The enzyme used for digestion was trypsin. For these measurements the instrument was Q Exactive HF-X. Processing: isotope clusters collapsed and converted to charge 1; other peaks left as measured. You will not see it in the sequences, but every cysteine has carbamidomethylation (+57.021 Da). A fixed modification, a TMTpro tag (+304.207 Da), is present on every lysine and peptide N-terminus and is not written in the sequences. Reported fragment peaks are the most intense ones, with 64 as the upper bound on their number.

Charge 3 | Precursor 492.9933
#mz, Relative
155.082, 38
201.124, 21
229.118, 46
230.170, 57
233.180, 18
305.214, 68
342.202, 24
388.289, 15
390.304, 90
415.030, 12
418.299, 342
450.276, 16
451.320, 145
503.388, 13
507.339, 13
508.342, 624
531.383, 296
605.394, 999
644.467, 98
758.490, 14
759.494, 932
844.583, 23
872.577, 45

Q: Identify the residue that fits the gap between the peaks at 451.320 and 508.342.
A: The observed gap, 57.022, agrees with the residue mass of glycine (G), 57.021.

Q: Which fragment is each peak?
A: {"internal PG": 155.082, "internal LD-CO": 201.124, "internal LD": 229.118, "intact tag": 305.214, "internal ILD": 342.202, "a1": 390.304, "b1": 418.299, "y1": 451.320, "a2": 503.388, "y2": 508.342, "b2": 531.383, "y3": 605.394, "b3": 644.467, "b4": 759.494, "a5": 844.583, "b5": 872.577}

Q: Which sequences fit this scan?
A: IILDIPGK
Certainty: 99%